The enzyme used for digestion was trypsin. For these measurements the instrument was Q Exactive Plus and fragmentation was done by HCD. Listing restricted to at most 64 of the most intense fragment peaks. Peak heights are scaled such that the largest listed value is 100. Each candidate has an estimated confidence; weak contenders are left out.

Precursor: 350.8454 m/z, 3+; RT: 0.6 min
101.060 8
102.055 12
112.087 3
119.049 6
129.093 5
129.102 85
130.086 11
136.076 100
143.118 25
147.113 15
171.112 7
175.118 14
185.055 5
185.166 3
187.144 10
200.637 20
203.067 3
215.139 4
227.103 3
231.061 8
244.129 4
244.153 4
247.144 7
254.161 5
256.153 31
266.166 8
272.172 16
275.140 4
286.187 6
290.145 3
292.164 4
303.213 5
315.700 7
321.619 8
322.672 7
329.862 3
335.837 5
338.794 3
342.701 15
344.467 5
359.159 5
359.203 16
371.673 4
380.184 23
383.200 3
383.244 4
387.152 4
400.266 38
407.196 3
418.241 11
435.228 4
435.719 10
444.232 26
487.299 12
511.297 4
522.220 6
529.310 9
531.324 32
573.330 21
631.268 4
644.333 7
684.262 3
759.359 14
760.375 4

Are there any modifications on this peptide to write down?
Modifications to report: none.

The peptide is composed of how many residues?
The peptide has 8 residues.

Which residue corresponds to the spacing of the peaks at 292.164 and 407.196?
The spacing of 115.032 matches aspartate (D), whose residue mass is 115.027.

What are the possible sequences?
YKDDEPRK
Estimated confidence: 0.99

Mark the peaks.
102.055  imm(E)
112.087  imm(R-NH3)
129.102  y1-H2O
130.086  y1-NH3
136.076  imm(Y)
147.113  y1
200.637  y3^2+
203.067  internal-DD-CO
227.103  internal-EP
231.061  internal-DD
244.129  internal-KD
254.161  internal-PR
256.153  y4-H2O^2+
275.140  b2-NH3
286.187  y2-NH3
292.164  b2
303.213  y2
322.672  y5^2+
371.673  y6-NH3^2+
380.184  y6^2+
383.200  internal-EPR
383.244  y3-NH3
400.266  y3
407.196  b3
435.228  y7-H2O^2+
435.719  y7-NH3^2+
444.232  y7^2+
511.297  y4-H2O
522.220  b4
529.310  y4
644.333  y5
759.359  y6

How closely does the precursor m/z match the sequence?
The expected m/z is 350.8453, making the error +0.2 ppm.

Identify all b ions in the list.
b2, b3 and b4.

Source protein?
Acetolactate synthase (Mp_7g01940, A0AAF6BV84), residues 101 to 108; it is shared, with other genes numbering 1.

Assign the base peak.
m/z 136.076 = imm(Y); the immonium ion of tyrosine.